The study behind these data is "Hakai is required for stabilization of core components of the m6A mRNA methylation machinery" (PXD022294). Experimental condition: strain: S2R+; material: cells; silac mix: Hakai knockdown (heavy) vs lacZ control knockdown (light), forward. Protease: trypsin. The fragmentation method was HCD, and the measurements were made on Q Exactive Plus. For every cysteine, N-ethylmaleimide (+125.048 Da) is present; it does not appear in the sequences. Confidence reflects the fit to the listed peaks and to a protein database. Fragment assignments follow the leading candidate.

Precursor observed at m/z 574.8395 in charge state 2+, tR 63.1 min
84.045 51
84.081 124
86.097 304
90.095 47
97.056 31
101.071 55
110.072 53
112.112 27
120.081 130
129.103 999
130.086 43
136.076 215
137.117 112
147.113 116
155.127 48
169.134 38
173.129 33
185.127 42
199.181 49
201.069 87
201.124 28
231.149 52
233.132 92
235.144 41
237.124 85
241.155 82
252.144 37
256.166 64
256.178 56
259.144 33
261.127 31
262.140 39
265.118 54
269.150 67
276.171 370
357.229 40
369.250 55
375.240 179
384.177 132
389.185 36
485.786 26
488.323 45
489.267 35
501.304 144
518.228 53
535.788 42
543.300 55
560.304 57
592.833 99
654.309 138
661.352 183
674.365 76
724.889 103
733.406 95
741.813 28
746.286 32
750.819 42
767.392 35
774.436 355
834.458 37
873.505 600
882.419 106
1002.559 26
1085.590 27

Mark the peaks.
Imm-K-NH3 (84.081), Imm-L/I (86.097), Imm-F (120.081), y1-H2O (129.103), y1-NH3 (130.086), y1 (147.113), b2-NH3 (259.144), y2 (262.140), b2 (276.171), b3-H2O (357.229), b3 (375.240), b4 (488.323), y4 (489.267), y9²⁺ (501.304), y5 (560.304), y6 (661.352), y8 (873.505), b9 (1002.559)

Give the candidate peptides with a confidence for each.
FKVLTANLDK
Probability: 99%

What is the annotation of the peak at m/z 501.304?
Peak at m/z 501.304, assigned y9²⁺: the last 9 residues (KVLTANLDK), charge 2+.